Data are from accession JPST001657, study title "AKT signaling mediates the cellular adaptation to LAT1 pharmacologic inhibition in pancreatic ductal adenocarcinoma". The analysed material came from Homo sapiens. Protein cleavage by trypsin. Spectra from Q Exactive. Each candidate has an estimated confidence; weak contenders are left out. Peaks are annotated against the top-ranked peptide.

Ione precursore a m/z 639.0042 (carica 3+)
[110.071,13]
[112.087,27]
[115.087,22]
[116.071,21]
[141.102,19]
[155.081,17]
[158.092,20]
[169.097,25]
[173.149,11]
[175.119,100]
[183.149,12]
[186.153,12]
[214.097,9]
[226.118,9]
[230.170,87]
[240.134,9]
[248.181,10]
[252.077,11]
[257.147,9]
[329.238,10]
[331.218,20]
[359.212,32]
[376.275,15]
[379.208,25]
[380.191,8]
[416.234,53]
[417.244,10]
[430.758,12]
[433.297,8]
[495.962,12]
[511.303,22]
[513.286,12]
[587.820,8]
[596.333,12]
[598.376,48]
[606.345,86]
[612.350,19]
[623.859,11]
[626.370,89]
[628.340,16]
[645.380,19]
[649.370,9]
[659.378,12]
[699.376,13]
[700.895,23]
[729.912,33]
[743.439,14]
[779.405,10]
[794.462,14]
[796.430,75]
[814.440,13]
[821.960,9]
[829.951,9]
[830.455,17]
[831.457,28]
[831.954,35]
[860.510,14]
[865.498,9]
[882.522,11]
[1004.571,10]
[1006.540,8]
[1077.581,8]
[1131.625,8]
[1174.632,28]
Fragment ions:
imm R-NH3 112.087
PA-CO internal 141.102
GP internal 155.081
y1-NH3 158.092
PA internal 169.097
y1 175.119
PAG internal 226.118
whole tag 230.170
PAA internal 240.134
a1 331.218
b1 359.212
b2 416.234
y3 417.244
b8++ 511.303
b3 513.286
y12-H3PO4++ 596.333
a4 598.376
p-H3PO4+++ 606.345
b11++ 623.859
b4 626.370
y6-H3PO4 628.340
b12++ 659.378
y7-H3PO4 699.376
b13-H3PO4++ 700.895
y15-H3PO4++ 729.912
b6 794.462
y8-H3PO4 796.430
b15-H3PO4++ 821.960
b7 865.498
b8-NH3 1004.571
Putative IDs:
#1 [+229.1629]-EGPLPAARPAGAT[+79.9663]LER (99%)
Modified residues: a TMT 6/10/11-plex tag on the N-terminus and phosphorylation on T13 | Formula: C77[13C]4H137N23[15N]O27P | Error: -1.0 ppm | Share of listed intensity explained: 66% | Protein's organism: Homo sapiens | Measured neutral mass: 1913.991 Da | Order not fixed by the main ion series: P5-A6, P9-G11, L14-E15